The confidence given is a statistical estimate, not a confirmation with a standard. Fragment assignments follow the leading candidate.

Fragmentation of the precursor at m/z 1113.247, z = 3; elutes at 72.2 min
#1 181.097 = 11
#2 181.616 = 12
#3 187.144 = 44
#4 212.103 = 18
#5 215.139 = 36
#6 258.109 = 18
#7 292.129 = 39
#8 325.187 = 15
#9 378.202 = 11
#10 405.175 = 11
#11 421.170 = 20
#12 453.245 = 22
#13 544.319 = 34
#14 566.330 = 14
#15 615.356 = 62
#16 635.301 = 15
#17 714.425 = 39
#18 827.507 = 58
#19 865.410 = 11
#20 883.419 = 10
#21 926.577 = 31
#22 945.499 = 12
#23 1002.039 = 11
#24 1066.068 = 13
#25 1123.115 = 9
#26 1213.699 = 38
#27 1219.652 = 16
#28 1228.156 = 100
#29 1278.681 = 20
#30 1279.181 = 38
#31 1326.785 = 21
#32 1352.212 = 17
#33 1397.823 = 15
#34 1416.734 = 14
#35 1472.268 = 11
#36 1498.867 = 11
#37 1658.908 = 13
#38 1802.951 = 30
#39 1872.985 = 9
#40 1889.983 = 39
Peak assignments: 187.14 = a2 | 212.10 = internal PN | 215.14 = b2 | 258.11 = internal QE | 292.13 = internal YQ | 325.19 = internal PNL | 378.20 = b3 | 405.18 = internal QEF | 421.17 = internal YQE | 453.25 = internal PNLQ | 544.32 = y5 | 566.33 = internal PNLQL | 615.36 = y6 | 635.30 = b5 | 714.43 = y7 | 827.51 = y8 | 865.41 = b7-H2O | 883.42 = b7 | 926.58 = y9 | 945.50 = y18 2+ | 1002.04 = y19 2+ | 1066.07 = y20 2+ | 1213.70 = y11 | 1219.65 = y23-NH3 2+ | 1228.16 = y23 2+ | 1278.68 = y24 2+ | 1279.18 = y24 2+ 13C | 1326.79 = y12 | 1352.21 = y25 2+ | 1397.82 = y13 | 1416.73 = y26 2+ | 1498.87 = y14 | 1658.91 = y15 | 1802.95 = y17 | 1889.98 = y18
Proposed sequence: TLYQEFTPNLQLSGSC[+57.0215]TALTWVLVAGSRPK (confident, 99%)
Modifications: carbamidomethylation on C16
Explained intensity: 95%
Source protein: RE25260p (CG2396, Q8SXT6)
Position in protein: 37-66
Organism: Drosophila melanogaster

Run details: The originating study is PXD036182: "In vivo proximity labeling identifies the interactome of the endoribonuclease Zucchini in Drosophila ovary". The sample was obtained from Drosophila melanogaster. Recorded for this sample: material: ovary; extract: streptavidin-enriched biotinylated peptides. For digestion, trypsin was used. The fragmentation method was HCD, and the measurements were made on Orbitrap Eclipse.